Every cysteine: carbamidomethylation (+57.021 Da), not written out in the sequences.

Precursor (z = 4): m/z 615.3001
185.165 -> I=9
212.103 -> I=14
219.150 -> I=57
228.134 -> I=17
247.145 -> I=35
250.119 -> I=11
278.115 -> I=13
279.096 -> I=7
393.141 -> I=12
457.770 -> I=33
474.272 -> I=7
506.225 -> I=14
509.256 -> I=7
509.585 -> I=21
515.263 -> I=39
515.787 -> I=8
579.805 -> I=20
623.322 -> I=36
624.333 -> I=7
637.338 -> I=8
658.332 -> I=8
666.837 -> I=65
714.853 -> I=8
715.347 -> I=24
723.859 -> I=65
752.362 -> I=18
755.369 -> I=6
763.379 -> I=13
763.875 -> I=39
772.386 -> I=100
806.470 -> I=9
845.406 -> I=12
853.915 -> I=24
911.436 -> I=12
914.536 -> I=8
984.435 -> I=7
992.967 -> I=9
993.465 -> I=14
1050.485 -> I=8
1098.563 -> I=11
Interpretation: FVINYDYPNSSEDYIHRIGR [firm]
Elemental formula: C111H160N30O34
Calculated mass: 2457.1713 Da
Backbone bonds with an ion: 10 of 19
Protein match: Probable ATP-dependent RNA helicase DDX5 (Ddx5, Q61656)
Organism: Mus musculus
Fragment assignments:
- 212.103: int(PN)
- 219.150: a2
- 228.134: int(IN)
- 247.145: b2
- 250.119: int(NY-28)
- 278.115: int(NY)
- 279.096: int(YD)
- 393.141: int(NYD)
- 457.770: y7^2+
- 474.272: b4
- 506.225: int(INYD)
- 515.263: y13^3+
- 579.805: y9^2+
- 623.322: y10^2+
- 637.338: b5
- 666.837: y11^2+
- 714.853: y12-18^2+
- 715.347: y12-17^2+
- 723.859: y12^2+
- 752.362: b6
- 763.379: y13-18^2+
- 763.875: y13-17^2+
- 772.386: y13^2+
- 845.406: y14-17^2+
- 853.915: y14^2+
- 911.436: y15^2+
- 914.536: y7
- 992.967: y16^2+
- 993.465: y16^2+ M+1

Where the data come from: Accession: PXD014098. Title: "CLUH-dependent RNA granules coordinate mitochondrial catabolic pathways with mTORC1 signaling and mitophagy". Origin (species): Mus musculus. Conditions of this sample: material: primary hepatocytes; genotype: liver-specific Cluh knockout. Protease for the digest: trypsin. How were the spectra acquired? On Q Exactive, using HCD.